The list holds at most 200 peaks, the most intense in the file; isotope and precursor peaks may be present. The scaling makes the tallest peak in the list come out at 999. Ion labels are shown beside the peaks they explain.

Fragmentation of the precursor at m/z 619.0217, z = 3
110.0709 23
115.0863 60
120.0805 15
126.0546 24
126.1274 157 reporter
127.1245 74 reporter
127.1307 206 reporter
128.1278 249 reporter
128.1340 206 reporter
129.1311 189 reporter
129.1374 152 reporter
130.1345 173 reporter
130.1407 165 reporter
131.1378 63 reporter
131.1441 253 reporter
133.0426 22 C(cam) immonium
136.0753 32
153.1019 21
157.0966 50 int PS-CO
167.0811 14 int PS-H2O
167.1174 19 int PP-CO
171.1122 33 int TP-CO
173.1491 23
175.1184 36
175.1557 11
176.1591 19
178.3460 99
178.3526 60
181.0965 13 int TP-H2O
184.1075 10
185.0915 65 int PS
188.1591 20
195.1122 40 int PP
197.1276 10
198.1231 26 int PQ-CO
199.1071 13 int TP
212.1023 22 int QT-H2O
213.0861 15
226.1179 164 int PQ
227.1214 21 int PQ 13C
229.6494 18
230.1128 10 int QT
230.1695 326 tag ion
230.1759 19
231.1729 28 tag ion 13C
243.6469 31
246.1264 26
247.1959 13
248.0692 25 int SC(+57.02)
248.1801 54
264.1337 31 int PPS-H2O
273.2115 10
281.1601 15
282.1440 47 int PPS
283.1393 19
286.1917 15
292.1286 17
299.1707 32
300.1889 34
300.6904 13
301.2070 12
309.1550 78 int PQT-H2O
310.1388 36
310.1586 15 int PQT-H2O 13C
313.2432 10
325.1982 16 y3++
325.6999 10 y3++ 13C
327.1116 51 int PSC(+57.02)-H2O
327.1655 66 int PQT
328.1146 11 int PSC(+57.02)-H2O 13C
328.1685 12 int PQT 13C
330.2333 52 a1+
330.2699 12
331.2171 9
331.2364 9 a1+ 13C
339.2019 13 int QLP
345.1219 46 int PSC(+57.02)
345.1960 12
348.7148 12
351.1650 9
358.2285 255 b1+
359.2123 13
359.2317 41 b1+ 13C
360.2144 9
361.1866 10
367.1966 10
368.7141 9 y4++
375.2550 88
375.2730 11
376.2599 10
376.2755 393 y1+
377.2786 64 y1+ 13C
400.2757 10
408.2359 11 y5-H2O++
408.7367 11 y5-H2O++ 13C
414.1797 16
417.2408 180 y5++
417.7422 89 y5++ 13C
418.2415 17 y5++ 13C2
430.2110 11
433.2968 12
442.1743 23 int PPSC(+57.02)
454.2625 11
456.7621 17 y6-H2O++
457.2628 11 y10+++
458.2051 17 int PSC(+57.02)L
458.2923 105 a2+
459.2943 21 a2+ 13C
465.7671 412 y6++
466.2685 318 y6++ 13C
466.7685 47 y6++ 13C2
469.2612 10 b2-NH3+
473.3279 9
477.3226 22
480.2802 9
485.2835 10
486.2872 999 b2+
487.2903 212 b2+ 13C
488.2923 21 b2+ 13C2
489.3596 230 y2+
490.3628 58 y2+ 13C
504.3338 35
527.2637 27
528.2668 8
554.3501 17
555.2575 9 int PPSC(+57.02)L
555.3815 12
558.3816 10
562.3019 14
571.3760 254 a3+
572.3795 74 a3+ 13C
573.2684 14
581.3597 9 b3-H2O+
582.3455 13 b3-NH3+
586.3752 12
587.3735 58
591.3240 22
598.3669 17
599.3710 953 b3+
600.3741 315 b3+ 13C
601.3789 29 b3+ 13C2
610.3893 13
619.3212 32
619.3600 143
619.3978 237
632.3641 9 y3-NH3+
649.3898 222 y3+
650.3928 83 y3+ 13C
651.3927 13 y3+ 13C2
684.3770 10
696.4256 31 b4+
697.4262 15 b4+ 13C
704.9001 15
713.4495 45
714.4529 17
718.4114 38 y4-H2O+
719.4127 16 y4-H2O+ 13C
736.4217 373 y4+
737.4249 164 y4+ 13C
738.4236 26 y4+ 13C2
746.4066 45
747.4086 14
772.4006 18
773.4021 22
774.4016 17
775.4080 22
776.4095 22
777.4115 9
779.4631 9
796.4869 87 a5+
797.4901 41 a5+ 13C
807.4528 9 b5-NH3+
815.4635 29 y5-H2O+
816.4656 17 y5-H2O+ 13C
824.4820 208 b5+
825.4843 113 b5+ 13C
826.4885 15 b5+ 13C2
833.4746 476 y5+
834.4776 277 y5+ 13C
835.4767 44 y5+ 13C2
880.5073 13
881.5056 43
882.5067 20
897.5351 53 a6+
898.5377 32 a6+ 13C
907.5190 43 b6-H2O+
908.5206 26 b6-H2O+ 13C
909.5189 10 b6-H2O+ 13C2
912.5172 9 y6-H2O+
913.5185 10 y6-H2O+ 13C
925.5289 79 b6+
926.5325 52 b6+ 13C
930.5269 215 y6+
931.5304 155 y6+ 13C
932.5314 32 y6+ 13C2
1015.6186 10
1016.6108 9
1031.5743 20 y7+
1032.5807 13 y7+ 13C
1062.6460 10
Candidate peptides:
1) (+229.16)-QQLPQTPPSC(+57.02)LK(+229.16), probability 0.99
Modified residues: a TMT 6/10/11-plex tag on the N-terminus, carbamidomethylation on C10 and a TMT 6/10/11-plex tag on K12
Molecular formula: C76[13C]8H141N19[15N]2O23S
Monoisotopic mass: 1854.0439 Da
Explained intensity: 84%
Cleavages seen: 11 of 11
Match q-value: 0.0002
From protein: pre-rRNA 2'-O-ribose RNA methyltransferase FTSJ3 (FTSJ3, Q8IY81)
Position in protein: 568-579
Taxon: Homo sapiens
Measured neutral mass: 1854.043 Da
Residues the ladder does not order: none

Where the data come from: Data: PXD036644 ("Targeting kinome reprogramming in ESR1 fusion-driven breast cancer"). The study's record names Homo sapiens and Mus musculus. Recorded for this sample: material: patient-derived xenograft tumor; clinical group: ER-positive breast cancer; fraction: 05. The enzyme used for digestion was trypsin. Data were collected with HCD fragmentation on LTQ Orbitrap.